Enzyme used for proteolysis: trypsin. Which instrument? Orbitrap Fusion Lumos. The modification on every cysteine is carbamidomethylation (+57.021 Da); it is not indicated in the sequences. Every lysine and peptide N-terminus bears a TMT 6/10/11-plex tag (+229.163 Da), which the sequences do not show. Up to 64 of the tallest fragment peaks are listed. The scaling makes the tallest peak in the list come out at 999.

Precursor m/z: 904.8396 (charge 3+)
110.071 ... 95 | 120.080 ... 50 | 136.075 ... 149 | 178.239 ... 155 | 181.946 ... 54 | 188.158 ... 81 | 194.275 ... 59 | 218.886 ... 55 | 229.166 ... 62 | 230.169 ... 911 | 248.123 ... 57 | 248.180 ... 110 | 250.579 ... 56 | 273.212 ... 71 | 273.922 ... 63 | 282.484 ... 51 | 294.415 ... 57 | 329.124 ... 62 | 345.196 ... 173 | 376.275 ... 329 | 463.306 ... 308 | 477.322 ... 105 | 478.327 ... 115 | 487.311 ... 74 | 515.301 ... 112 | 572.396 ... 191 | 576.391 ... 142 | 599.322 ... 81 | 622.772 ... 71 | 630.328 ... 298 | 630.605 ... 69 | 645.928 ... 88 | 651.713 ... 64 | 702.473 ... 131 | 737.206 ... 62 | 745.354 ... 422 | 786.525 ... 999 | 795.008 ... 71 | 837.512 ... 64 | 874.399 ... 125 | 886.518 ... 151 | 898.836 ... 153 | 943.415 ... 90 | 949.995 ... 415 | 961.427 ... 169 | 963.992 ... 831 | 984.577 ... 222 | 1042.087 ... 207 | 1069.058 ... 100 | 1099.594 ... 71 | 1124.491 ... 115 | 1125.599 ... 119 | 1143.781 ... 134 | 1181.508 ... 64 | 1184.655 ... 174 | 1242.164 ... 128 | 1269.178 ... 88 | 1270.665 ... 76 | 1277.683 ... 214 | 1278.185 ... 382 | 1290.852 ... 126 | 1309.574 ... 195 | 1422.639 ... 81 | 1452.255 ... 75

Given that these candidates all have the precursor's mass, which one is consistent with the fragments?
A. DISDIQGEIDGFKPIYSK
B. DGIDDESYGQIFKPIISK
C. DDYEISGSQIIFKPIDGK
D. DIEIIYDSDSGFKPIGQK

Option B. The b and y ions that match come to 5 for A, 27 for B, 3 for C and 3 for D.

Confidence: 0.99
Assigned peaks: y1 = 376.275, y2 = 463.306, y3 = 576.391, y5 = 786.525, y6 = 1143.781, y6^2 = 572.396, y7 = 1290.852, y7^2 = 645.928, y8^2 = 702.473, y10^2 = 795.008, y13^2 = 984.577, y14^2 = 1042.087, y15^2 = 1099.594, y17^2 = 1184.655, b1 = 345.196, b3 = 515.301, b4 = 630.328, b5 = 745.354, b6 = 874.399, b7 = 961.427, b8 = 1124.491, b9 = 1181.508, b10 = 1309.574, b11 = 1422.639, b13^2 = 963.992, b15^2 = 1069.058, b16^2 = 1125.599, b7-H2O = 943.415, a3 = 487.311, prec-H2O^3 = 898.836, imm(F) = 120.080, imm(Y) = 136.075, cleaved tag = 230.169